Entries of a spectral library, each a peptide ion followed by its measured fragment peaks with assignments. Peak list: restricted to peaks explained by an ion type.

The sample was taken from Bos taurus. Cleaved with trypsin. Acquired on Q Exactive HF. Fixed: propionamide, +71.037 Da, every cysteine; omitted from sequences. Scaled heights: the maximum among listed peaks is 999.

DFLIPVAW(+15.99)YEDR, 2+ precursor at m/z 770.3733
120.081 156 F immonium
136.076 139 Y immonium
159.090 23 W immonium
169.134 65 internal PV-28
175.119 190 y1
197.128 60 internal PV
199.180 59 internal LI-28
227.174 27 internal LI
235.107 240 a2
263.103 819 b2
268.164 27 internal PVA
274.119 35 internal AW(+15.99)
290.145 31 y2
348.193 24 a3
376.186 519 b3
526.243 63 y8(2+)
582.253 38 y4
766.313 90 y5-18
784.312 49 y5
855.360 67 y6
954.434 56 y7
1033.472 34 y8-18
1051.483 999 y8
1164.565 61 y9
Probability: 90%